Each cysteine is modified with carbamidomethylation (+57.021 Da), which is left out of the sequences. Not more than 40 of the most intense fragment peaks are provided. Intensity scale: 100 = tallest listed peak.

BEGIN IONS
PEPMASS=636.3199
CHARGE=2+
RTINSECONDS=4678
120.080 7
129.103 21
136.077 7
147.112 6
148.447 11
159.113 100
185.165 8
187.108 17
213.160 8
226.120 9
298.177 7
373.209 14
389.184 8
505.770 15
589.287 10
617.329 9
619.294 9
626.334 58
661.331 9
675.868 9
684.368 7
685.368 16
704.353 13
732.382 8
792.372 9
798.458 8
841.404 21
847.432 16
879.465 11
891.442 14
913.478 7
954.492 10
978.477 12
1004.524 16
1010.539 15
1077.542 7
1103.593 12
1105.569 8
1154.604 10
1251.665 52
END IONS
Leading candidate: SSSPDLFSYIR
Match confidence: fairly high
Lower-ranked matches: -
Elemental formula: C57H86N14O19
Calculated mass: 1270.6194 Da
Mass error: +4.6 ppm
Organism: Mus musculus
Residues the ladder does not order: F7-R11
Matched peaks: y5 at 685.37 | y8^2 at 505.77 | y8 at 1010.54 | y6 at 798.46 | Y immonium at 136.08 | F immonium at 120.08 | y7 at 913.48

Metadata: Organism(s): Mus musculus. Conditions of this sample: strain: MIN6; material: small extracellular vesicles from beta cells. Digestion of the proteins employed trypsin. Acquisition: HCD on Orbitrap Fusion Lumos.